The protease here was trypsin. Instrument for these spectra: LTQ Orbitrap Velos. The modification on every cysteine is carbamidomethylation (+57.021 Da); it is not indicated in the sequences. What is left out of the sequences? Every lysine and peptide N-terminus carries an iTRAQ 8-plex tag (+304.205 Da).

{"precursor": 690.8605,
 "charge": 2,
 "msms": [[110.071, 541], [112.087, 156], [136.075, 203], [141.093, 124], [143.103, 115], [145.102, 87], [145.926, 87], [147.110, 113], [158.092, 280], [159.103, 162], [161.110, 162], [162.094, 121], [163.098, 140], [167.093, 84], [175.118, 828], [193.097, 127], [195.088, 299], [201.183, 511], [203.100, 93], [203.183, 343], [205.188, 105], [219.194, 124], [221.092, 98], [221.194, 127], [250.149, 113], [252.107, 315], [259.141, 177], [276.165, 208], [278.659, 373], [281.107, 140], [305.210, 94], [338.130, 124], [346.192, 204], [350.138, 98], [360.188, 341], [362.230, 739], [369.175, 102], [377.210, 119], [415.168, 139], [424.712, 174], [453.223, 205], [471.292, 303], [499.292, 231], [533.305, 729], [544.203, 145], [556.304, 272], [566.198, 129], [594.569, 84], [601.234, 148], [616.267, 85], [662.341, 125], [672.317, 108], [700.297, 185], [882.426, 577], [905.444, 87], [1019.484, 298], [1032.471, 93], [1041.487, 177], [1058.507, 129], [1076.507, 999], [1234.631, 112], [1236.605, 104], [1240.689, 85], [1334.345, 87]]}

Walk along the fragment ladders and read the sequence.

Given a precursor m/z of 690.8605 and a charge of 2+, the neutral mass equals 1379.706 Da.

The y-ion series, read from the C-terminus, with a start of 19.018 (water plus a proton):
y1 175.118: +156.100 = R
y2 276.165: +101.047 = T
y3 377.210: +101.045 = T
y(n) 533.305: +156.095 = a gap, perhaps R, or G + V
y(n) 662.341: +129.036 = E
y(n) 882.426: +220.085 = a gap, perhaps G + Y
y(n) 1019.484: +137.058 = H
Subtracting the last y ion from MH+: 361.23 = G with the terminal +304.21

With a proton (1.007) as the starting point, the b ladder from the N-terminus reads:
b1 362.230: +361.223 = G with the terminal +304.21
b2 499.292: +137.062 = H
b3 556.304: +57.012 = G
b(n) 905.444: +349.140 = a gap, perhaps W + Y

Joining the ladders at b 556.304 and y 662.341: 163.08 = Y
Joining the ladders at b 905.444 and y 533.305: 57.03 = G
Joining the ladders at b 905.444 and y 377.210: 99.07 = V

For the matched peptide, GHGYEGVTTR, the calculated mass is 1379.710 Da.

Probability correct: 99%
Assigned peaks:
  110.071 immonium H
  112.087 immonium R-NH3
  136.075 immonium Y
  158.092 y1-NH3
  167.093 int HG-CO
  175.118 y1
  193.097 int GY-CO
  195.088 int HG
  203.100 int TT
  221.092 int GY
  259.141 y2-NH3
  276.165 y2
  305.210 tag ion
  360.188 y3-NH3
  362.230 b1
  377.210 y3
  424.712 b5++
  453.223 b6++
  471.292 a2
  499.292 b2
  533.305 y5
  556.304 b3
  662.341 y6
  882.426 y8
  905.444 b6
  1019.484 y9